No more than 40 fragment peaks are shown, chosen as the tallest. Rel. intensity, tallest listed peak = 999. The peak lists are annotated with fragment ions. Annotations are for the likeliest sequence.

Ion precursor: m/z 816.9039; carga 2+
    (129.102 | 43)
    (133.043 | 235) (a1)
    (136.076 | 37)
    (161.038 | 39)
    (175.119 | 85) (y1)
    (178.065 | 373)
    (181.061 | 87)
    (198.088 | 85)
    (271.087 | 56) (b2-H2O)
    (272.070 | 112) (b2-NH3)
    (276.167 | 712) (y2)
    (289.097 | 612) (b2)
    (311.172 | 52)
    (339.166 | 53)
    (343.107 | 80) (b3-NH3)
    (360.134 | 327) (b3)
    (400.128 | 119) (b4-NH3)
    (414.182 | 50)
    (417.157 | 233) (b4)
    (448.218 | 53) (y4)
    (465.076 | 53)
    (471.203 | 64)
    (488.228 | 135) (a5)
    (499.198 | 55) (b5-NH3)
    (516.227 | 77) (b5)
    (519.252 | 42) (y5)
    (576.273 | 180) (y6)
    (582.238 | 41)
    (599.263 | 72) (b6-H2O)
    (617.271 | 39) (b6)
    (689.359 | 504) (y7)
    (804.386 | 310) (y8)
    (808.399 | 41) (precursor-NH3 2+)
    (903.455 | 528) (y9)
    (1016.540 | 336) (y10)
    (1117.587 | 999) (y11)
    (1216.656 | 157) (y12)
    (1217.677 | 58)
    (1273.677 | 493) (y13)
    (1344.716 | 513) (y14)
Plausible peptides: {"C[Carbamidomethyl]QAGVTIVDLGAGDTR": "99%"}
Modifications: carbamidomethylation on C1; Error: -0.3 ppm; Intensity explained: 87%; Backbone bonds with an ion: 13 of 15; Protein: 4-dimethylallyltryptophan N-methyltransferase (FUG_LOCUS684, A0A4E9DI29); Position in protein: 89-104; Taxon: Gibberella zeae; Measured neutral mass: 1631.793 Da; Residues whose order the peaks leave open: C1-Q2, G13-D14

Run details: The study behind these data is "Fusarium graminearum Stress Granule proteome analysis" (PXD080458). Taxon: Fusarium graminearum. Protease for the digest: trypsin. Spectra were acquired on Q Exactive.